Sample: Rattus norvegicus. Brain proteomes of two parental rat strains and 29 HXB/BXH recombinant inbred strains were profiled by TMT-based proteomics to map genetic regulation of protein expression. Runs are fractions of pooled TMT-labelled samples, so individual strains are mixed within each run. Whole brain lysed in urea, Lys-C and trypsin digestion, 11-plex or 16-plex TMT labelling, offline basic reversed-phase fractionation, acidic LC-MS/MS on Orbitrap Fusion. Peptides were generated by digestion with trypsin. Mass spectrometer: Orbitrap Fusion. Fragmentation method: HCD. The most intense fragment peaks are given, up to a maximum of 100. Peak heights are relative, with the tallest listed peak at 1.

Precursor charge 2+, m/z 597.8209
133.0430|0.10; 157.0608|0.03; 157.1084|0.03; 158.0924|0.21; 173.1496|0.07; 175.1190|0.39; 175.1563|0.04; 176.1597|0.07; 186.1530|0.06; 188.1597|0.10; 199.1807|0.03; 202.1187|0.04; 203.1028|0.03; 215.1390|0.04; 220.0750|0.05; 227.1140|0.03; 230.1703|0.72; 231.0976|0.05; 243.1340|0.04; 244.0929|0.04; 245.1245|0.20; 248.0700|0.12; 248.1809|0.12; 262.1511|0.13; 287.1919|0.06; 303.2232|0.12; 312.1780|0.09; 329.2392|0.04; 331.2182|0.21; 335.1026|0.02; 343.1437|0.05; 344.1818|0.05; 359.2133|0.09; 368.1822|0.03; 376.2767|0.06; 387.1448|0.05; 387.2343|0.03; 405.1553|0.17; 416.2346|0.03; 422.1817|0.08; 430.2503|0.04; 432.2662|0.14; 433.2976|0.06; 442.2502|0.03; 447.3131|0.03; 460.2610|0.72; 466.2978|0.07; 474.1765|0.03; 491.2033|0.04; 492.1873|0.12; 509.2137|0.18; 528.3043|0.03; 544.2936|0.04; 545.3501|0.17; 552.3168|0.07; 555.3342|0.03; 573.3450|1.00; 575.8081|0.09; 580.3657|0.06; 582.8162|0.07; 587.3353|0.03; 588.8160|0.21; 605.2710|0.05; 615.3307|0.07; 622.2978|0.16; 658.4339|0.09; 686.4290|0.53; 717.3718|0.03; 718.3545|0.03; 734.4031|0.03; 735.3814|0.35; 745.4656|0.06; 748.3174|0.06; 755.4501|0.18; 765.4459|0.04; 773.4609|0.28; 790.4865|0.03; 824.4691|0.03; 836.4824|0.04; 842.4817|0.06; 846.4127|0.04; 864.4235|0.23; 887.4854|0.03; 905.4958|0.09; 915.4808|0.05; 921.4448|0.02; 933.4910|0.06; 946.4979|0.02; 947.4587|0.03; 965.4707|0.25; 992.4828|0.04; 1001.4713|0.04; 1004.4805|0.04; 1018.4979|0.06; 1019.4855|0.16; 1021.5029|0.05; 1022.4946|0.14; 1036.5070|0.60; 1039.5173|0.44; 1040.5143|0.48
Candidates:
  [TMT6plex]-TELLSC[Carbamidomethyl]SR: confident
Modified residues: a TMT 6/10/11-plex tag on the N-terminus and carbamidomethylation on C6 | Formula: C46[13C]4H88N13[15N]O17S | Precursor error: -0.4 ppm | Matched intensity: 62% | Cleavages seen: 7 of 7 | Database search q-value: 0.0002 | Protein's organism: Rattus norvegicus
Peak assignments:
573.3450,b3
460.2610,b2
230.1703,cleaved tag
686.4290,b4
175.1190,y1
735.3814,y6
773.4609,b5
864.4235,y7
158.0924,y1-NH3
588.8160,precursor-H2O 2+
331.2182,b1
245.1245,y2-NH3
755.4501,b5-H2O
509.2137,y4
405.1553,y3-NH3
545.3501,a3
622.2978,y5
432.2662,a2
262.1511,y2
303.2232,a1
492.1873,y4-NH3
248.0700,int SC[Carbamidomethyl]
133.0430,imm. C(cam)
905.4958,a6
658.4339,a4
422.1817,y3
933.4910,b6
745.4656,a5
220.0750,int SC[Carbamidomethyl]-CO
605.2710,y5-NH3
915.4808,b6-H2O
215.1390,int EL-CO
243.1340,int EL
491.2033,y4-H2O
846.4127,y7-H2O
442.2502,b2-H2O
718.3545,y6-NH3
717.3718,y6-H2O
555.3342,b3-H2O
157.1084,y1-H2O
335.1026,int SC[Carbamidomethyl]S